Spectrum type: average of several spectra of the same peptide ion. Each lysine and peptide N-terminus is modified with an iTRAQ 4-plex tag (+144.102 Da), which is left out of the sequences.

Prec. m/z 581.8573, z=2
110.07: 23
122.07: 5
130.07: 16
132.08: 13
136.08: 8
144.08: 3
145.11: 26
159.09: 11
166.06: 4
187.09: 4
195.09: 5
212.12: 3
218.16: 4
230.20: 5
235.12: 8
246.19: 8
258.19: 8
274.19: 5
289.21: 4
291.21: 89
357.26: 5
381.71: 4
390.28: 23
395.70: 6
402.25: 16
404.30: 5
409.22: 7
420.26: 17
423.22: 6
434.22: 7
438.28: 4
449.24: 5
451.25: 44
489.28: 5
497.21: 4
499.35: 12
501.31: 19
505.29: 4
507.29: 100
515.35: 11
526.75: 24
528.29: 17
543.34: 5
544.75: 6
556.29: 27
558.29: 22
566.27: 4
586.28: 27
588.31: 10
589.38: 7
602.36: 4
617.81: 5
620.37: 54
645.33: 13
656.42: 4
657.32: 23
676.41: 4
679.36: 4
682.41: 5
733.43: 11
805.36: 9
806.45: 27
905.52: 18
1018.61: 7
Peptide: IVWISEK [99%]
Mods: only the fixed ones
Molecular formula: C50[13C]6H91N11[15N]2O13
Intensity explained: 46%
Order not shown by the fragments: none
Ion assignments:
m/z 145.11: whole tag
m/z 159.09: imm. W
m/z 230.20: a1
m/z 258.19: b1
m/z 274.19: y1-NH3
m/z 291.21: y1
m/z 357.26: b2
m/z 402.25: y2-H2O
m/z 420.26: y2
m/z 489.28: y3-H2O
m/z 507.29: y3
m/z 515.35: a3
m/z 543.34: b3
m/z 602.36: y4-H2O
m/z 620.37: y4
m/z 656.42: b4
m/z 806.45: y5
m/z 905.52: y6

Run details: Biological source: Plasmodium falciparum. Fragmented using HCD.